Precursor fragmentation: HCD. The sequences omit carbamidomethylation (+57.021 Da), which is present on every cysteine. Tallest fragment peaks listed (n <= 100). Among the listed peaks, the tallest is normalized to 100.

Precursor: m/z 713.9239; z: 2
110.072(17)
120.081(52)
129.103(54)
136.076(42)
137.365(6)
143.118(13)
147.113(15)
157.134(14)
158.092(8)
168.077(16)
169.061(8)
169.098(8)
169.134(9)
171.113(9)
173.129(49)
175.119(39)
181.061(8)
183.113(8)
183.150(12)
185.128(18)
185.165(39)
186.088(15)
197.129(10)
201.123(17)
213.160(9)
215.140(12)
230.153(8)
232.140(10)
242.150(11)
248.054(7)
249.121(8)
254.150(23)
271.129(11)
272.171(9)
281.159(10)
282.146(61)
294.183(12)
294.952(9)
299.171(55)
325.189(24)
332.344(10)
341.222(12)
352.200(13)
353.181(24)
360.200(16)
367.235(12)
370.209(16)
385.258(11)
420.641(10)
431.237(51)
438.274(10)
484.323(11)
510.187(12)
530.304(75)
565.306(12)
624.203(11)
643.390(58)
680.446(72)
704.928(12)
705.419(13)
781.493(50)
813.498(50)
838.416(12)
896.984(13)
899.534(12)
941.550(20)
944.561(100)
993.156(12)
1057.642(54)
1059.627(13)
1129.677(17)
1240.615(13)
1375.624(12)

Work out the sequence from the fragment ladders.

The precursor's neutral mass is 1425.833 Da, given m/z 713.9239 and charge 2+.

Here is the y series, read from the C-terminus and starting from water plus a proton (19.018):
y1 175.119: +156.101 = R
y2 272.171: +97.052 = P
y3 385.258: +113.087 = L/I
y4 484.323: +99.065 = V
y6 680.446: +196.123 = a mass that would fit P + V
y7 781.493: +101.047 = T
y8 944.561: +163.068 = Y
y9 1057.642: +113.081 = L/I
MH+ minus the last y ion: 369.20 = residues not identified by this step

For the b series, read from the N-terminus and start from a proton (1.007):
b2 186.088: +185.081 = a mass that would fit A + N, or G + Q
b3 299.171: +113.083 = L/I
b4 370.209: +71.038 = A

These singly charged ions give only part of the sequence: <185.081>LALYT<196.123>VLPR. Leu and Ile weigh the same, so both are written L.

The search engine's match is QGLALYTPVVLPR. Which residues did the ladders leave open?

185.081: QG, 185.080 by calculation
196.123: PV, 196.121 by calculation
Whole peptide: calculated 1425.834 Da, measured 1425.833.

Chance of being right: 99%
Annotation:
  175.119 y1+
  272.171 y2+
  385.258 y3+
  484.323 y4+
  680.446 y6+
  781.493 y7+
  944.561 y8+
  1057.642 y9+
  186.088 b2+
  299.171 b3+
  370.209 b4+
  168.077 b2-H2O+
  169.061 b2-NH3+
  281.159 b3-H2O+
  282.146 b3-NH3+
  352.200 b4-H2O+
  353.181 b4-NH3+
  158.092 a2+
  704.928 prec-H2O++
  705.419 prec-NH3++
  242.150 internal GLA
  136.076 Y immonium